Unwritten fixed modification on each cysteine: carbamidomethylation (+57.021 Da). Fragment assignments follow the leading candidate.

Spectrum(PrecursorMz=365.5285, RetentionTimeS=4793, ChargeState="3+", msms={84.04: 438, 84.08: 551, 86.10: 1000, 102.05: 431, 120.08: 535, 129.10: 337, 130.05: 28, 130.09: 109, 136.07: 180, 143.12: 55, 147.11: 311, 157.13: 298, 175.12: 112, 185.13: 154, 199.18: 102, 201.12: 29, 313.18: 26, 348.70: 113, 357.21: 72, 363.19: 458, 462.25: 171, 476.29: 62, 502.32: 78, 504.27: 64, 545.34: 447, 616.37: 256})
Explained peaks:
84.04 imm(E-H2O)
84.08 imm(K-NH3)
86.10 imm(L/I)
102.05 imm(E)
120.08 imm(F)
129.10 y1-H2O
130.09 y1-NH3
147.11 y1
357.21 b3
363.19 y3
462.25 y4
504.27 b4
Leading candidate: KIDFEVSEK - near certain
Matched intensity: 70%
Bond coverage: 5 of 8
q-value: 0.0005
Neutral mass: 1093.564 Da

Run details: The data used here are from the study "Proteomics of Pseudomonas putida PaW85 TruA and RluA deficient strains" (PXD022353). Species: Pseudomonas putida KT2440. Experimental condition: strain: PaW85 (KT2440 isogenic); material: whole cells; genotype: wild type; medium: M9 glucose + casamino acids; time: mid-log phase. Proteins were digested with trypsin. MS instrument: LTQ Orbitrap XL.